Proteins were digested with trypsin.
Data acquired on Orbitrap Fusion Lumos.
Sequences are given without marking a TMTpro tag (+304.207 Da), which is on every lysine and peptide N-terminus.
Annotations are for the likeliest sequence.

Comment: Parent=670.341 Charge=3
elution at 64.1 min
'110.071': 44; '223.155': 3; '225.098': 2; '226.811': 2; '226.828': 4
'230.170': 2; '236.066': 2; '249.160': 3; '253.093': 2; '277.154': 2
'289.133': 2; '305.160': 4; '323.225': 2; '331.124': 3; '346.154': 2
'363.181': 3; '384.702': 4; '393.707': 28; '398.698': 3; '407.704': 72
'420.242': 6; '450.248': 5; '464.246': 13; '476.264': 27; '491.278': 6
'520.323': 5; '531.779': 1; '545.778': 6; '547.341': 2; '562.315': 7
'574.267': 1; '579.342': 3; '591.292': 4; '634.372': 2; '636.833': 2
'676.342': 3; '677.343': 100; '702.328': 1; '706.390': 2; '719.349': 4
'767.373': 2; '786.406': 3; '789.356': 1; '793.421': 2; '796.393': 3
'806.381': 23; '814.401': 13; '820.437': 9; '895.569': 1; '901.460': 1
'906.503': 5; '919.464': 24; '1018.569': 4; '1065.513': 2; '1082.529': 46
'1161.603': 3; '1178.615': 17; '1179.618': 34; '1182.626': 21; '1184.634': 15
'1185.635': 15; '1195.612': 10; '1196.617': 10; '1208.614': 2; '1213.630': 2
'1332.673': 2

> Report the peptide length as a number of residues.
15 residues in total.

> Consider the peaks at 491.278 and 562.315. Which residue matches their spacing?
Gap: 71.037 | Match: alanine (A) | Residue mass: 71.037

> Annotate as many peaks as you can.
363.181 y3
476.264 y4
591.292 y5
719.349 y6
806.381 y7
919.464 y8
1082.529 y9
1195.612 y10
1332.673 y11
420.242 b1
491.278 b2
562.315 b3
677.343 b4
814.401 b5
407.704 b5++
464.246 b6++
545.778 b7++
767.373 b11++
289.133 y2-NH3
346.154 y3-NH3
574.267 y5-NH3
702.328 y6-NH3
789.356 y7-NH3
901.460 y8-H2O
796.393 b5-H2O
398.698 b5-H2O++
636.833 b9-H2O++
786.406 a5
225.098 int. DH-CO
249.160 int. IY-CO
253.093 int. DH
277.154 int. IY
331.124 int. SQD
110.071 immonium H
1196.617 y10 isotope

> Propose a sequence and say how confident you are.
DAADHIYLSQDLGMR - high
Another precursor seems to contribute: ELSGEVVFR, 2+, precursor 670.38. Ions: y4 520.323, b2 547.341, b3 634.372, y6 706.390, y7 793.421, b5 820.437, y8 906.503, b7 1018.569